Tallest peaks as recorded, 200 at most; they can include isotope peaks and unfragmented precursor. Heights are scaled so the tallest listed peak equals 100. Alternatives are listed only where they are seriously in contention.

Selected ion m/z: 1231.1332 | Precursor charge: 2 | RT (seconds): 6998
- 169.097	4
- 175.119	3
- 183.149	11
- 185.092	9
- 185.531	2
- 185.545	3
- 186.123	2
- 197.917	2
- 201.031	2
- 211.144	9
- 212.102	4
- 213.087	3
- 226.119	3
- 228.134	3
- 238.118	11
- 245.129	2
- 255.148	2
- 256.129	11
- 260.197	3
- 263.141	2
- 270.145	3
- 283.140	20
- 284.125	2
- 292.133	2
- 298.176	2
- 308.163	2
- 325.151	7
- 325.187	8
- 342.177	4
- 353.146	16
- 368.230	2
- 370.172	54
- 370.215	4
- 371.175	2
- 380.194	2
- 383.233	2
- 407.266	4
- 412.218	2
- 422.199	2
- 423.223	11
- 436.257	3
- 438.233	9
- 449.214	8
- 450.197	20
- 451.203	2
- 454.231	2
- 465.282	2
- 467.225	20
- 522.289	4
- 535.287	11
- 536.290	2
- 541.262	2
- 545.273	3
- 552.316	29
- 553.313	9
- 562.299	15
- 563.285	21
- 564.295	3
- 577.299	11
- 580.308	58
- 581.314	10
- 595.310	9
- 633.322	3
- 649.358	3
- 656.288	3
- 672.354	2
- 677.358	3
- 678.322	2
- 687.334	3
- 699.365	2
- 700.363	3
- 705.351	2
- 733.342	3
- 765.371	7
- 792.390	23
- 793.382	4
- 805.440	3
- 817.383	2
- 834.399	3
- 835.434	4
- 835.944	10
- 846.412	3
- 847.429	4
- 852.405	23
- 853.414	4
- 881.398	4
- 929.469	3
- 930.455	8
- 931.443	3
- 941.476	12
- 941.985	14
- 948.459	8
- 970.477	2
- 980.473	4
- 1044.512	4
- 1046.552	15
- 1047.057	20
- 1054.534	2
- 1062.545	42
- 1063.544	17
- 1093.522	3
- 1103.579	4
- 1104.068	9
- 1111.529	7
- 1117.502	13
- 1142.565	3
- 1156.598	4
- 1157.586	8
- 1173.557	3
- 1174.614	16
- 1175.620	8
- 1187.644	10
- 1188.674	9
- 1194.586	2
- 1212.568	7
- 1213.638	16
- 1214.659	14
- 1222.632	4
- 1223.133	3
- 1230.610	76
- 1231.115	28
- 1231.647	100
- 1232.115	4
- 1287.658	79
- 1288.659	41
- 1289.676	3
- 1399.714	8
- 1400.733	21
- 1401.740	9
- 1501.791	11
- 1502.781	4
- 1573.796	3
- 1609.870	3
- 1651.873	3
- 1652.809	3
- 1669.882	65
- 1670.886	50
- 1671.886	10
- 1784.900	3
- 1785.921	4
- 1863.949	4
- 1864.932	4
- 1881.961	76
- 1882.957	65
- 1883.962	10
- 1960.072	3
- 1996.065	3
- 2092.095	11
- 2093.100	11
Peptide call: SPANPLPDPATLPQPISNEDFLK, probability 99%
PTMs: none
Elemental formula: C111H173N27O36
Explained intensity: 70%
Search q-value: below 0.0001
Source protein: Alkylglycerone-phosphate synthase (NEMVEDRAFT_v1g240794, A7RUJ7)
Location: 95-117
Measured neutral mass: 2460.252 Da
Peak identities:
m/z 169.097: int PA
m/z 183.149: int PL-CO
m/z 185.092: b2
m/z 211.144: int PL
m/z 212.102: int NP
m/z 213.087: int PD
m/z 226.119: int PQ
m/z 228.134: a3
m/z 238.118: b3-H2O
m/z 256.129: b3
m/z 260.197: y2
m/z 270.145: int PAT
m/z 283.140: int PAN
m/z 284.125: int DPA
m/z 298.176: int PIS
m/z 325.187: int NPL
m/z 342.177: a4
m/z 353.146: b4-NH3
m/z 370.172: b4
m/z 371.175: b4+i
m/z 380.194: int PANP
m/z 407.266: y3
m/z 412.218: int PISN
m/z 423.223: int PLPD
m/z 436.257: int LPQP
m/z 449.214: b5-H2O
m/z 450.197: b5-NH3
m/z 451.203: b5-NH3+i
m/z 467.225: b5
m/z 522.289: y4
m/z 541.262: int PISNE
m/z 552.316: a6
m/z 562.299: b6-H2O
m/z 563.285: b6-NH3
m/z 580.308: b6
m/z 581.314: b6+i
m/z 595.310: int PDPATL
m/z 633.322: y5-H2O
m/z 656.288: int PISNED
m/z 677.358: b7
m/z 765.371: y6
m/z 792.390: b8
m/z 834.399: y7-H2O
m/z 835.434: y15^2
m/z 852.405: y7
m/z 853.414: y7+i
m/z 941.476: y17^2
m/z 941.985: y17^2+i
m/z 948.459: y8-NH3
m/z 1044.512: b11-NH3
m/z 1046.552: y19^2
m/z 1047.057: y19^2+i
m/z 1062.545: y9
m/z 1063.544: y9+i
m/z 1103.579: y20^2
m/z 1156.598: b12-H2O
m/z 1157.586: b12-NH3
m/z 1174.614: b12
m/z 1175.620: b12+i
m/z 1222.632: parent-NH3^2
m/z 1223.133: parent-NH3^2+i
m/z 1287.658: y11
m/z 1288.659: y11+i
m/z 1399.714: b14
m/z 1400.733: y12
m/z 1401.740: y12+i
m/z 1501.791: y13
m/z 1609.870: b16
m/z 1651.873: y15-H2O
m/z 1669.882: y15
m/z 1670.886: y15+i
m/z 1671.886: y15+2i
m/z 1784.900: y16
m/z 1863.949: y17-H2O
m/z 1881.961: y17
m/z 1882.957: y17+i
m/z 1883.962: y17+2i
m/z 2092.095: y19
m/z 2093.100: y19+i

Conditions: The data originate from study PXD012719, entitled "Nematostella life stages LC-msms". Sample species: Nematostella vectensis. The peptides come from proteins digested with trypsin. Instrument: Q Exactive, HCD.